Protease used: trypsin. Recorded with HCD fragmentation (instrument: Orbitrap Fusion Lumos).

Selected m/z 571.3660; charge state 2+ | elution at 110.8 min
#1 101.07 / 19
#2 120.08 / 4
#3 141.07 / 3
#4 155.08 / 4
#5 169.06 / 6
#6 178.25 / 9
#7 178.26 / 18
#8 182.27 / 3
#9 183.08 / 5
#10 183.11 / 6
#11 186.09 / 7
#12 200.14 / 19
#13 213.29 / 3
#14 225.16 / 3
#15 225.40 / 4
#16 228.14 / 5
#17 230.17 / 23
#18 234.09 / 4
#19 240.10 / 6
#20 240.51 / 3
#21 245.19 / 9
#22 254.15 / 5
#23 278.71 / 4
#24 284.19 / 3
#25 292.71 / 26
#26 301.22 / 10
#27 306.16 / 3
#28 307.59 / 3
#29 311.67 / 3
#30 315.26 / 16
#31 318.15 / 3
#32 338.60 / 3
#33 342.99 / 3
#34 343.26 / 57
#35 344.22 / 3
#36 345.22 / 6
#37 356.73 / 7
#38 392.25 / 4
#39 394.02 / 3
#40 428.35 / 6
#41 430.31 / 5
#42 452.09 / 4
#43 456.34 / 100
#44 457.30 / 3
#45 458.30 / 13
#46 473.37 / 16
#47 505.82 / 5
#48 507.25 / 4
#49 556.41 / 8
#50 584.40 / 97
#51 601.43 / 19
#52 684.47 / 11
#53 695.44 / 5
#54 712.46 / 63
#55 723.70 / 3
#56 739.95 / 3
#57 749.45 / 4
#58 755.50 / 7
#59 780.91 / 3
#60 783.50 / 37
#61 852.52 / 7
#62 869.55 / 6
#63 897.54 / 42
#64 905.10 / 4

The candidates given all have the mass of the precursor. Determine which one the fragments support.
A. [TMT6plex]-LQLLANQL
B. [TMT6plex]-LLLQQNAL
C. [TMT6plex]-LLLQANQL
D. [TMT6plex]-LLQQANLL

[TMT6plex]-LLQQANLL (D).

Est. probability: 98%
Marked peaks:
mz,ion
245.19,y2
343.26,b1
456.34,b2
584.40,b3
712.46,b4
783.50,b5
897.54,b6
695.44,b4-NH3
315.26,a1
428.35,a2
556.41,a3
684.47,a4
755.50,a5
869.55,a6
186.09,internal-AN
200.14,internal-NL-CO
228.14,internal-NL
101.07,immonium Q
230.17,tag ion